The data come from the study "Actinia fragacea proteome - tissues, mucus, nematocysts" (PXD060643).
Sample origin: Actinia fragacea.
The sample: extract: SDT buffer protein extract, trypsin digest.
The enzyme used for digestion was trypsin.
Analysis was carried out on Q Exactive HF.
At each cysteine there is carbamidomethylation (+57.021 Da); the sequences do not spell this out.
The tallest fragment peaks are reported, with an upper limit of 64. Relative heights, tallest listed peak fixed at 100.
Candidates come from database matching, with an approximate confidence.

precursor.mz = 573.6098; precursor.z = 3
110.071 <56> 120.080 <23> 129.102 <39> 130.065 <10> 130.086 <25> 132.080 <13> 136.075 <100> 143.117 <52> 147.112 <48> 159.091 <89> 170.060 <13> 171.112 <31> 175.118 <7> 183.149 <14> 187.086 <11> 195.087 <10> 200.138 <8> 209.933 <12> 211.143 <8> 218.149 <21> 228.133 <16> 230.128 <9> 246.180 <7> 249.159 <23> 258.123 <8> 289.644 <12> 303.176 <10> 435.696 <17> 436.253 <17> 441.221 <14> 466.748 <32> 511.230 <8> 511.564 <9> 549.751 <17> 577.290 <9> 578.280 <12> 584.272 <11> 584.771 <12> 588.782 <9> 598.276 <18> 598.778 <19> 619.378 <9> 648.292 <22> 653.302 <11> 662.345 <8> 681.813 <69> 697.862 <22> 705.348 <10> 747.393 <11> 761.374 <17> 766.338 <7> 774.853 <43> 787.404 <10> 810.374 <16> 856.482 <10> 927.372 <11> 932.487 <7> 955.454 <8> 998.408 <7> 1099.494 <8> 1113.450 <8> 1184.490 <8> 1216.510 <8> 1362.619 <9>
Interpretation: VAWGEEDARPGDAFAK
Chance of being right: 0.99
Other candidates: none
Modifications: none
Formula: C76H111N21O25
Mass error: +0.9 ppm
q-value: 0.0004
Protein: Myophilin-like isoform X1 (LOC116302598, A0A6P8IMJ4)
Protein positions: 42-57
Residues whose order the peaks leave open: E6-D7, A8-R9, P10-G11, A13-F14
Annotation:
120.080,immonium F
129.102,y(1)-18
130.086,y(1)-17
143.117,a(2)
147.112,y(1)
159.091,immonium W
171.112,b(2)
200.138,y(2)-18
218.149,y(2)
230.128,int(AW-28)
258.123,int(AW)
436.253,y(4)
466.748,y(9)^2
584.771,b(11)^2
588.782,y(11)^2
653.302,y(12)^2
681.813,y(13)^2
705.348,y(7)
766.338,y(14)-17^2
774.853,y(14)^2
810.374,y(15)^2
932.487,y(9)
1362.619,y(13)